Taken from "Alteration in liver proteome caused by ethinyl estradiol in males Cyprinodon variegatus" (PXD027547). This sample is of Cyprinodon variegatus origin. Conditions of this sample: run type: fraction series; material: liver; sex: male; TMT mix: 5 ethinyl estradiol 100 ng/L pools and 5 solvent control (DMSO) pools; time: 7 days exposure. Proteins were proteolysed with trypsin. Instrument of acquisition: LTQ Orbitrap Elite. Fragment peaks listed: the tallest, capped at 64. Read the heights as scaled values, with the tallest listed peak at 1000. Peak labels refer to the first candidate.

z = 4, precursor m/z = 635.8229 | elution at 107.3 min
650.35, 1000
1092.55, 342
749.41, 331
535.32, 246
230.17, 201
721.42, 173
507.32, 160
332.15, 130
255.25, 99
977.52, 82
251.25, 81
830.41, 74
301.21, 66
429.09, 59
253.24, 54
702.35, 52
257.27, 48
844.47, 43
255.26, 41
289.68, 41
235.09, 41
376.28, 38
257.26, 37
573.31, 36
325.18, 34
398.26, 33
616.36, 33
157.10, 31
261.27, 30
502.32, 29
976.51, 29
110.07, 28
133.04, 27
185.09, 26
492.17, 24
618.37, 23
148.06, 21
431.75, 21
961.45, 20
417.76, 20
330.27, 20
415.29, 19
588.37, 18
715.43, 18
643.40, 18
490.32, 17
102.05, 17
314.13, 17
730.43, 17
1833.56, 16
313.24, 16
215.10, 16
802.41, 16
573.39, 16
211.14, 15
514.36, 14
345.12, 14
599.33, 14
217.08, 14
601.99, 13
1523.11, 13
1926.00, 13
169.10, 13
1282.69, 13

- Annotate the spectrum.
  650.35 is b4, 1092.55 is b8, 749.41 is b5, 535.32 is b3, 230.17 is intact tag, 721.42 is a5, 507.32 is a3, 332.15 is y3, 977.52 is b7, 301.21 is b1, 235.09 is y2, 398.26 is b2, 616.36 is int. NSGK(tmt), 157.10 is int. PS-CO, 502.32 is int. SGK(tmt), 110.07 is imm(H), 133.04 is imm(C(cam)), 185.09 is int. PS, 492.17 is y4, 148.06 is y1, 431.75 is b6^2+, 415.29 is int. GK(tmt), 643.40 is int. GK(tmt)VE, 102.05 is imm(E), 314.13 is y3-H2O, 215.10 is int. DV, 514.36 is int. GK(tmt)V, 345.12 is int. C(cam)PS, 217.08 is y2-H2O

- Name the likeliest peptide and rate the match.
  (tmt)-APHDVIDDINSGK(tmt)VEC(cam)PSE 99%

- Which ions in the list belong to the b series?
  b1, b2, b3, b4, b5, b6, b7 and b8.